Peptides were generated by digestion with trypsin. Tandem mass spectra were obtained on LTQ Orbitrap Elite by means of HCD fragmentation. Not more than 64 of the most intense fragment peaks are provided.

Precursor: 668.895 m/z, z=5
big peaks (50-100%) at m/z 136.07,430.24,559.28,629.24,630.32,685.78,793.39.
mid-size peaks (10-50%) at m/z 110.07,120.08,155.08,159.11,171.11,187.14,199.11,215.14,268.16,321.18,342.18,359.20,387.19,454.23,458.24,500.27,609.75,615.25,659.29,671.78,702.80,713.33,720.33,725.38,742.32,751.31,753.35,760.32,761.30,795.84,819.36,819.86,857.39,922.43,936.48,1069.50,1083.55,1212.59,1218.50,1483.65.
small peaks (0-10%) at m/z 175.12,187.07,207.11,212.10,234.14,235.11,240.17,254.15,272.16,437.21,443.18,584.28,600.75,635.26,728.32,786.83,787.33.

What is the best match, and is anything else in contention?
TPEDTAEDTC[Carbamidomethyl]HLIPGLADSVSNC[Carbamidomethyl]HFN[Deamidated]HSSK [95%]

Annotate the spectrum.
234.14 [y2], 321.18 [y3], 458.24 [y4], 720.33 [y6], 857.39 [y7], 1218.50 [y10], 609.75 [y10++], 659.29 [y11++], 702.80 [y12++], 760.32 [y13++], 795.84 [y14++], 199.11 [b2], 443.18 [b4], 629.24 [b11++], 685.78 [b12++], 1483.65 [b13], 742.32 [b13++], 819.36 [b15++], 600.75 [y10-H2O++], 751.31 [y13-H2O++], 786.83 [y14-H2O++], 171.11 [a2], 268.16 [int(IPG)], 387.19 [int(LADS)], 454.23 [int(PGLAD)], 110.07 [immonium H], 120.08 [immonium F], 787.33 [y14-H2O++ isotope], 819.86 [b15++ isotope]